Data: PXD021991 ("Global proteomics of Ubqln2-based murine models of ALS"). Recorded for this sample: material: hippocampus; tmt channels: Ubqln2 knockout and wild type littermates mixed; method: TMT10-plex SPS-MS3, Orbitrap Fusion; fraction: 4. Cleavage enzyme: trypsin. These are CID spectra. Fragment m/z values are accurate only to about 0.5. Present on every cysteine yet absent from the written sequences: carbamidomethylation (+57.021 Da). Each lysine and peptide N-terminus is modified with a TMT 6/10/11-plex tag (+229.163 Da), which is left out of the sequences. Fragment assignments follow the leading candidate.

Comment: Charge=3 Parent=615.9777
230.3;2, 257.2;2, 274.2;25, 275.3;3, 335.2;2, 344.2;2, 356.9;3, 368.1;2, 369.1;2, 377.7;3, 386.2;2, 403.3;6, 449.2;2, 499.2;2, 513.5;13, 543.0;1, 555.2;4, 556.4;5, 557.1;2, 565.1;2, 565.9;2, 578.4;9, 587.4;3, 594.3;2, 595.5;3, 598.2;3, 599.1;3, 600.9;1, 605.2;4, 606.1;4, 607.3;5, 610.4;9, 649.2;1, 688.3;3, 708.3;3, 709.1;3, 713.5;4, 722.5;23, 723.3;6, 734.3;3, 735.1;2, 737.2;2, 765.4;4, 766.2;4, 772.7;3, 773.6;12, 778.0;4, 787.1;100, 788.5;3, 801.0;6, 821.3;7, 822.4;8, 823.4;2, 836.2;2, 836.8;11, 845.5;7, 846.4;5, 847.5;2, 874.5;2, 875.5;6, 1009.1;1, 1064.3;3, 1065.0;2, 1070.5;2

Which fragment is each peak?
274.2 -> y2 +VR | 403.3 -> y3 +E | 734.3 -> y6 +DSE | 821.3 -> y7 +S | 513.5 -> b8^2 | 722.5 -> b12^2 | 787.1 -> b13^2 +E | 836.8 -> b14^2 +V | 257.2 -> y2-NH3 | 822.4 -> b6-NH3 | 610.4 -> precursor-H2O^3 | 823.4 -> b6-NH3+i

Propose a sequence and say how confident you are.
- REGPIGGESDSEEVR 98%